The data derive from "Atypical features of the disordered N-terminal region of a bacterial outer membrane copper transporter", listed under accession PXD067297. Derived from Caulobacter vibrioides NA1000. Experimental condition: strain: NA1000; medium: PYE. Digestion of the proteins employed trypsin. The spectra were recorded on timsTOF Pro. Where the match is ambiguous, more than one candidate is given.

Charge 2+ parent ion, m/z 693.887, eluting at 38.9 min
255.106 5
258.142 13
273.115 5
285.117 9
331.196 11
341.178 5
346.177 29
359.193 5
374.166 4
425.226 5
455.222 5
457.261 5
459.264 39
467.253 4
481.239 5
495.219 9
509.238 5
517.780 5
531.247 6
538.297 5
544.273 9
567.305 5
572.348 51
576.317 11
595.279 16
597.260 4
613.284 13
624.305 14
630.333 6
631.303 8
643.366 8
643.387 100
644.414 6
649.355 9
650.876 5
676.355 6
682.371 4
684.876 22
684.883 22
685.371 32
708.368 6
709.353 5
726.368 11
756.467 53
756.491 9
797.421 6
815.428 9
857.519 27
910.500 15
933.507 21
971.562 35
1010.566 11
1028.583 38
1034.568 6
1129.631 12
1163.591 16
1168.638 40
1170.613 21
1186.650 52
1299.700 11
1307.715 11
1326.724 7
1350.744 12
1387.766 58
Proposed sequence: SLGTGNTLALLNGR
Match probability: 0.99
Modifications: none
Calculated monoisotopic mass: 1385.7627 Da
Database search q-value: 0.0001
Protein match: TonB-dependent outer membrane receptor (CCNA_01034, A0A0H3C8G9)
Taxon: Caulobacter vibrioides
Measured neutral mass: 1385.759 Da
Order taken from the database: S1-L2, N12-R14
Interpreted peaks: 258.142 -> b3, 331.196 -> a4, 341.178 -> b4-H2O, 346.177 -> y3, 359.193 -> b4, 374.166 -> int(TGNT), 459.264 -> y4, 572.348 -> y5, 613.284 -> b7-H2O, 631.303 -> b7, 643.387 -> y6, 684.883 -> precursor-H2O(2+), 685.371 -> precursor-NH3(2+), 726.368 -> b8-H2O, 756.467 -> y7, 797.421 -> b9-H2O, 815.428 -> b9, 857.519 -> y8, 910.500 -> b10-H2O, 971.562 -> y9, 1010.566 -> y10-H2O, 1028.583 -> y10, 1129.631 -> y11, 1168.638 -> y12-H2O, 1186.650 -> y12